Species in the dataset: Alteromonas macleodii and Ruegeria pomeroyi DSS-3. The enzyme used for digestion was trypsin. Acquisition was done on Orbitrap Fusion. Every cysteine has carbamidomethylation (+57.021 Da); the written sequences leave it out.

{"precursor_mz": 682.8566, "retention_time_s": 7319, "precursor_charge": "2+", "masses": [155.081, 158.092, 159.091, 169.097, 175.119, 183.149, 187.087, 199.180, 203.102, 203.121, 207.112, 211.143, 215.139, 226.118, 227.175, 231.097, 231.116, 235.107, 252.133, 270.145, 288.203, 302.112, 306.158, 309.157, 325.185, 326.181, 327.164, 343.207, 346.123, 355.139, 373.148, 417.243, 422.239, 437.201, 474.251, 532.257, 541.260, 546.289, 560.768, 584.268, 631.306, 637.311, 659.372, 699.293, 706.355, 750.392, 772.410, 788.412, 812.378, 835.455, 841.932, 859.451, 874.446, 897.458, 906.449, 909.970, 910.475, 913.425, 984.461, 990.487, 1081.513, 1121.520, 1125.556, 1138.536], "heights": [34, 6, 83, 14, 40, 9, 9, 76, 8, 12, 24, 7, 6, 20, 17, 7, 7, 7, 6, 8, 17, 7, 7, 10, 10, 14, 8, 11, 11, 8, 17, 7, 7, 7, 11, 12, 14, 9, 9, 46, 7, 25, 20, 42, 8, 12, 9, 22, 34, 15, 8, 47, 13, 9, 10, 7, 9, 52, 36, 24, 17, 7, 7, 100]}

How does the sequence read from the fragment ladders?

Given a precursor m/z of 682.8566 and a charge of 2+, the neutral mass equals 1363.699 Da.

y series | from C-terminus | start H2O + H+ (19.018):
y1 175.119: +156.101 = R
y2 306.158: +131.039 = M
y3 437.201: +131.043 = M
y4 584.268: +147.067 = F
y5 699.293: +115.025 = D
y6 812.378: +113.085 = L/I
y7 913.425: +101.047 = T
y8 984.461: +71.036 = A
y9 1081.513: +97.052 = P
y10 1138.536: +57.023 = G
From the last y ion to the whole peptide (MH+): 226.17 = tentatively L/I + L/I

Result: {226.17}GPATLDFMMR, incomplete where a mass is shown. Leu and Ile weigh the same, so both are written L.

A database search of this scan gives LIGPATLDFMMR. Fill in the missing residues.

LI weighs 226.168, for the gap of 226.17.
Total: 1363.699 Da calculated, 1363.699 Da from the precursor.

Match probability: 99%
Peak identities:
m/z 155.081: int(GP)
m/z 158.092: y1-NH3
m/z 169.097: int(PA)
m/z 175.119: y1
m/z 199.180: a2
m/z 215.139: int(TL)
m/z 226.118: int(GPA)
m/z 227.175: b2
m/z 252.133: int(PAT-H2O)
m/z 270.145: int(PAT)
m/z 306.158: y2
m/z 327.164: int(GPAT)
m/z 437.201: y3
m/z 532.257: y9-H2O 2+
m/z 541.260: y9 2+
m/z 560.768: y10-H2O 2+
m/z 584.268: y4
m/z 699.293: y5
m/z 812.378: y6
m/z 913.425: y7
m/z 984.461: y8
m/z 1081.513: y9
m/z 1138.536: y10
Further peaks fit a co-eluting peptide: ADWMAELEEIR, 2+, precursor 681.82. Ions: y2 288.203, b3 373.148, y3 417.243, y4 546.289, y5 659.372, y6 788.412, y7 859.451, y8 990.487